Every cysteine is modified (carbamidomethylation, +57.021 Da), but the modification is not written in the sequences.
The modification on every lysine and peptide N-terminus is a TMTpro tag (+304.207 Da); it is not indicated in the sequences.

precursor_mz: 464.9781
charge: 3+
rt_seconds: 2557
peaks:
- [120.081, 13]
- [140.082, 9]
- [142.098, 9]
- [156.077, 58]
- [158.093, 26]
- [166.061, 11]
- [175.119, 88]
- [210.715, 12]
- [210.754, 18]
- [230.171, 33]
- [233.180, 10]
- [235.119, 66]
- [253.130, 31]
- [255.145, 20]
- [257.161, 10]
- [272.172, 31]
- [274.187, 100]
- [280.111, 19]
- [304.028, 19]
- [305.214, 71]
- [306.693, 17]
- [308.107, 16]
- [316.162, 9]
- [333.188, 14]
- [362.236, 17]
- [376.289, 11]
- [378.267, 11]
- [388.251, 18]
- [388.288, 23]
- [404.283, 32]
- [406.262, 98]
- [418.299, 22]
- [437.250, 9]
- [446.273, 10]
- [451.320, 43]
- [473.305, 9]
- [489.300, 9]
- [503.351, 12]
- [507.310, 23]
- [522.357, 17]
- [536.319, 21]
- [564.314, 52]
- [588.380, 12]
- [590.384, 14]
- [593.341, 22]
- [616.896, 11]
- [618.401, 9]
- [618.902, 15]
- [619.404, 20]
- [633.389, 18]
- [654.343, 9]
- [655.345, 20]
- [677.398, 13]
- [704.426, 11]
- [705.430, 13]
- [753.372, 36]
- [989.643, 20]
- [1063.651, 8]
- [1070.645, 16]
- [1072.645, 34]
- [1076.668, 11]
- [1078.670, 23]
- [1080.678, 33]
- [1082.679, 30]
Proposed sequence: VVSVKPR
Probability: 0.80
Close rivals: VTKLAPR, probability 0.10
The evidence is split between these peptides.
Measured neutral mass: 1391.912 Da
Identified fragments, taking the likeliest candidate:
| m/z | ion |
|---|---|
| 175.119 | y1 |
| 272.172 | y2 |
| 989.643 | y6 |
| 404.283 | b1 |
| 503.351 | b2 |
| 590.384 | b3 |
| 158.093 | y1-NH3 |
| 255.145 | y2-NH3 |
| 376.289 | a1 |
| 305.214 | whole tag |

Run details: The sample comes from Rattus norvegicus. Experimental condition: strain: Wistar (RjHan:WI), male; material: liver; fraction: 1. The protein sample was treated with trypsin for digestion. Instrument and fragmentation method: Q Exactive HF, HCD.